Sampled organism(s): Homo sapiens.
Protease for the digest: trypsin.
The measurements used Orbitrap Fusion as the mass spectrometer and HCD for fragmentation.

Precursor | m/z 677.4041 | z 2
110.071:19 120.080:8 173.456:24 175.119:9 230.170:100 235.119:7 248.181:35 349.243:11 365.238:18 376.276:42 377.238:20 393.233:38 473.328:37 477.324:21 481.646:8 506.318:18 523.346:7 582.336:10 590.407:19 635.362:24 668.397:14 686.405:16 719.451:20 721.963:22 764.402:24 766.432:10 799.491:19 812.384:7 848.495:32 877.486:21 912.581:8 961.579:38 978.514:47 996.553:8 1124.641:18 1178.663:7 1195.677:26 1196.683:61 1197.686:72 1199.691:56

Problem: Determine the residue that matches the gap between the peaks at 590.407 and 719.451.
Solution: Spacing 129.044 -> glutamate (E), residue mass 129.043.

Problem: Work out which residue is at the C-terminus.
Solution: Lysine, K.

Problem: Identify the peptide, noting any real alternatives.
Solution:
- [TMT6plex]-YIEELTK[TMT6plex]: 99%

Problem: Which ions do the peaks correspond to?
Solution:
whole tag 230.170
a1+ 365.238
y1+ 376.276
b1+ 393.233
y2+ 477.324
b2+ 506.318
y3+ 590.407
b3+ 635.362
precursor-H2O++ 668.397
y4+ 719.451
b4+ 764.402
y5+ 848.495
b5+ 877.486
y6+ 961.579

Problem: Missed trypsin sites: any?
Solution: Count: 0.

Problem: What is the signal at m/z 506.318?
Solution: You are looking at b2+ at m/z 506.318, which corresponds to the first 2 residues (YI), charge 1+.